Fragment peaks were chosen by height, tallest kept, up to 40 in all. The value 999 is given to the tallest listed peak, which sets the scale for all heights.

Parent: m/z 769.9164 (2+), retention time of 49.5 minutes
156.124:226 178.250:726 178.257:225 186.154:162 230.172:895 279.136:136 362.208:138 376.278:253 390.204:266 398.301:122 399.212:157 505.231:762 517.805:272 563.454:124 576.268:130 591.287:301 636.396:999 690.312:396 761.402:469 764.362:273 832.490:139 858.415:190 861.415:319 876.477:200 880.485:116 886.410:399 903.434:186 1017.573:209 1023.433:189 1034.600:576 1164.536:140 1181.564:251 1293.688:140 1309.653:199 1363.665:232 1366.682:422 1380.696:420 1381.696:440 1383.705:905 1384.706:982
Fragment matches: 636.396 y(3) | 230.172 cleaved tag | 505.231 b(2) | 1034.600 y(7) | 761.402 parent-NH3++ | 886.410 b(6)-NH3 | 690.312 b(4) | 517.805 y(7)++ | 390.204 b(1) | 376.278 y(1) | 1017.573 y(7)-NH3 | 903.434 b(6) | 399.212 internal ANGR | 832.490 y(5)-NH3 | 362.208 a(1) | 576.268 b(3)
Best candidate: [TMT6plex]-C[Carbamidomethyl]DANGRPYK[TMT6plex]
Confidence in the match: confident
Modifications: a TMT 6/10/11-plex tag on the N-terminus, carbamidomethylation on C1 and a TMT 6/10/11-plex tag on K9
Calculated monoisotopic mass: 1537.8077 Da
Mass error: +6.9 ppm
Intensity explained: 46%
Bond coverage: 6 of 8
Neutral mass: 1537.818 Da
Cleavage: one end was not made by the enzyme

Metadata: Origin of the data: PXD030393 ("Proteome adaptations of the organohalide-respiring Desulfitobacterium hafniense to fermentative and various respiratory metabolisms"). The sample was prepared from Desulfitobacterium hafniense DCB-2. Sample details: strain: DCB-2; material: cells; extract: OFF-Gel peptide fraction; fraction: 12. The protein sample was treated with trypsin for digestion. Acquisition details: instrument Orbitrap Fusion Lumos, fragmentation HCD.